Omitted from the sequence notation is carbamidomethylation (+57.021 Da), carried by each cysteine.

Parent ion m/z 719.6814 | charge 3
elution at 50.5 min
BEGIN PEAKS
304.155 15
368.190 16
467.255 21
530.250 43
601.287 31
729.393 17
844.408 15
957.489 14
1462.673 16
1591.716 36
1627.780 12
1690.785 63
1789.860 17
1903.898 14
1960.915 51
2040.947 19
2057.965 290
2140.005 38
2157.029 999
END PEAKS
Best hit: VPGNVVENFEDIDKAPEER, 0.99
Mods: none
Intensity explained: 98%
Backbone bonds with an ion: 13 of 18
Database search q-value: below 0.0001
Precursor neutral mass: 2156.022 Da
Fragment matches:
BEGIN PEAKS
304.155 15 [y2]
368.190 16 [b4]
467.255 21 [b5]
530.250 43 [y4]
601.287 31 [y5]
729.393 17 [y6]
844.408 15 [y7]
957.489 14 [y8]
1462.673 16 [y12]
1591.716 36 [y13]
1627.780 12 [b15]
1690.785 63 [y14]
1789.860 17 [y15]
1903.898 14 [y16]
1960.915 51 [y17]
2040.947 19 [y18-NH3]
2057.965 290 [y18]
2140.005 38 [n/a]
2157.029 999 [p]
END PEAKS

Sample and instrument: Protease used: trypsin.